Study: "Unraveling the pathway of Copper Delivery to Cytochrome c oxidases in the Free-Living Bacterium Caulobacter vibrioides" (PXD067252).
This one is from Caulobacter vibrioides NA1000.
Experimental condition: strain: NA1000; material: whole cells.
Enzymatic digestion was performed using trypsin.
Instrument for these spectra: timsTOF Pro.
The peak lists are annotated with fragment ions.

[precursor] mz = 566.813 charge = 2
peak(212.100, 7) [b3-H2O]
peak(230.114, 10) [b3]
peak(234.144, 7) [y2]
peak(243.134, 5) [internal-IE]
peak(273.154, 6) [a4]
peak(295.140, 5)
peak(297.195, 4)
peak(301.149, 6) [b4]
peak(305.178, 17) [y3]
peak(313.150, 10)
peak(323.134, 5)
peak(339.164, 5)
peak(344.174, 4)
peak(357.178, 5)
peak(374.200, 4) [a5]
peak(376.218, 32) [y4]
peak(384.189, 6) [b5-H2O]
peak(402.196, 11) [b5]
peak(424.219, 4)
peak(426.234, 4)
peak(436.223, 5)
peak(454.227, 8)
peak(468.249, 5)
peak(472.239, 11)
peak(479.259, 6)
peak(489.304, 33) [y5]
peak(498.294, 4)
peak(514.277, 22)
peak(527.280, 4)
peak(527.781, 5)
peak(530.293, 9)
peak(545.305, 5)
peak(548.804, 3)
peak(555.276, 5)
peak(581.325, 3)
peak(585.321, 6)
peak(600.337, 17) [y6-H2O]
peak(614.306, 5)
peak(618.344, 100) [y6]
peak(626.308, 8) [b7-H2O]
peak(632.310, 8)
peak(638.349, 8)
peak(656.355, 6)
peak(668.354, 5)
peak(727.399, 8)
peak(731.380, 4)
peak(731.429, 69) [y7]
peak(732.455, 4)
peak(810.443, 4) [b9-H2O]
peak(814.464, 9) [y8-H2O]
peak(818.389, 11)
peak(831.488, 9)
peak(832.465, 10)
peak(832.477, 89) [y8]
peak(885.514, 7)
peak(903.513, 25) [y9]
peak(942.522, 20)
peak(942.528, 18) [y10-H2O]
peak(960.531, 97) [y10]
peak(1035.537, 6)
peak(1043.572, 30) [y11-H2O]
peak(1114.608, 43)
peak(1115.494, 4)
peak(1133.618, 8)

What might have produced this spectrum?
  ATGATIEIAASK (prob. 99%)

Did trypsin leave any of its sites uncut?
No.

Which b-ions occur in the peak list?
b3, b4 and b5.

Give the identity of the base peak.
m/z 618.344 is identified as y6, representing the last 6 residues (EIAASK), charge 1+.